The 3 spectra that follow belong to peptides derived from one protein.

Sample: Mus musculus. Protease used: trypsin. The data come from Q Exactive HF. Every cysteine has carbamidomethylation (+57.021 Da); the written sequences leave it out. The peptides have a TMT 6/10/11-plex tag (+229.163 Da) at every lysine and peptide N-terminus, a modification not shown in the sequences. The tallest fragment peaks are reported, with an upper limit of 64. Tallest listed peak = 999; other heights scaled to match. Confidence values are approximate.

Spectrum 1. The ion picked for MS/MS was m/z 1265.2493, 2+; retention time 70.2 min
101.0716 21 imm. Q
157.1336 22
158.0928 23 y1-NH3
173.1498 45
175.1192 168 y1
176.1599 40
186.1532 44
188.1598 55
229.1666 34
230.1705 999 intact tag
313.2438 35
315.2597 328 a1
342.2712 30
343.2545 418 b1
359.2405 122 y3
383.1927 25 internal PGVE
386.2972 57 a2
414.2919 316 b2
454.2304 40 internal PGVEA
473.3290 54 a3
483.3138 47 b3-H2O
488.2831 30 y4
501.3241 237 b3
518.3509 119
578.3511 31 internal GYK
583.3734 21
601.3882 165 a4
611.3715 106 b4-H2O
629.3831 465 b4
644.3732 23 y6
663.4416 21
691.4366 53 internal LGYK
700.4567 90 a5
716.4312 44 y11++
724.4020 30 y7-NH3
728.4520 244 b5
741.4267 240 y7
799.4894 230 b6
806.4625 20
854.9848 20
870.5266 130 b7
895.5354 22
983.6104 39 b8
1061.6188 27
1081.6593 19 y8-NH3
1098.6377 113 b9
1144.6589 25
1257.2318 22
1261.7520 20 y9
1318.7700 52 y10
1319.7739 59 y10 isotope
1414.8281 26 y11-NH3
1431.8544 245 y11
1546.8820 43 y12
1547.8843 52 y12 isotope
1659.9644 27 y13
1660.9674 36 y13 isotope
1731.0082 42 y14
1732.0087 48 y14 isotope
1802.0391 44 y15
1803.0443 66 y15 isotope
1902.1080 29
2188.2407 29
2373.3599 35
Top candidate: IASQVAALDLGYKPGVEAIR
Probability correct: 99%
Lower-ranked matches: -

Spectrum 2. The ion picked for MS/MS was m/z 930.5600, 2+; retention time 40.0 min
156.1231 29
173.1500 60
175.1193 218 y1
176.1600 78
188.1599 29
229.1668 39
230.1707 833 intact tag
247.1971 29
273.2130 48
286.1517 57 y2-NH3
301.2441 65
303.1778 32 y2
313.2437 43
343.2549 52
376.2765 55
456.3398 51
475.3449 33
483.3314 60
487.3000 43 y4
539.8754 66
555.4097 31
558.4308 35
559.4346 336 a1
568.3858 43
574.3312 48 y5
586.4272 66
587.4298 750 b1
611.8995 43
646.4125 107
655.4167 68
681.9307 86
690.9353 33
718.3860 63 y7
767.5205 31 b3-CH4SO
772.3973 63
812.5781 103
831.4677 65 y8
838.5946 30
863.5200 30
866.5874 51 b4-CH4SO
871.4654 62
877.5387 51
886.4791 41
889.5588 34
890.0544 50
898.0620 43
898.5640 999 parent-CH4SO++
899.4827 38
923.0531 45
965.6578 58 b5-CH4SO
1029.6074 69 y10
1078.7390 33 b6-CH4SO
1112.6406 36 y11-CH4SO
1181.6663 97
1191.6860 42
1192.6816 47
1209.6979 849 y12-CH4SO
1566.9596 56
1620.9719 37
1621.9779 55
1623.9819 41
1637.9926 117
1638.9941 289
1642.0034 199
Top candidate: KPM[+15.9949]VVLGSSALQR
Probability correct: 90%
Lower-ranked matches: -

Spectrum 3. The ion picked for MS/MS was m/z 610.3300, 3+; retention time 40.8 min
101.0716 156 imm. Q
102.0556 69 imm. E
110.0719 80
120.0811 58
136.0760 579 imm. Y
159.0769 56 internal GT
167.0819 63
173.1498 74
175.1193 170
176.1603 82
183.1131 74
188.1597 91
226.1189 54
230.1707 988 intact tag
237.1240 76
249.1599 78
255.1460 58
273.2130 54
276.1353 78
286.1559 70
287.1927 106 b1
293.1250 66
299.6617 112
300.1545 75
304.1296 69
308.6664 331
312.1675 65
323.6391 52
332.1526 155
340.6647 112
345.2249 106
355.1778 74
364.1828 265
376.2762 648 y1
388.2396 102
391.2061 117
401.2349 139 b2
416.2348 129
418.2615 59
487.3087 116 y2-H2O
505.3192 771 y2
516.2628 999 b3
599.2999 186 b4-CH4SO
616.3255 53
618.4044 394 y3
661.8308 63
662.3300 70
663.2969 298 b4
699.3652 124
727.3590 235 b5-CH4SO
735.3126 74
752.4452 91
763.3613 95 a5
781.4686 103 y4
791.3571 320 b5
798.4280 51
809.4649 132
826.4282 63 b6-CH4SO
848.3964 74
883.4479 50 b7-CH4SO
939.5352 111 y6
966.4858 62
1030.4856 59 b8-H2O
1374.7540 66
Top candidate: GNDM[+15.9949]QVGTYIEK
Probability correct: 90%
Lower-ranked matches: -

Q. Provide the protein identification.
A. NADH-ubiquinone oxidoreductase 75 kDa subunit, mitochondrial (Ndufs1, Q91VD9).

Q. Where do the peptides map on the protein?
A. GNDMQVGTYIEK (201-212), KPMVVLGSSALQR (471-483), IASQVAALDLGYKPGVEAIR (519-538).

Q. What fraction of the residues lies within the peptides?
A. Residues covered: 45; residues in the protein: 727; coverage: 6%.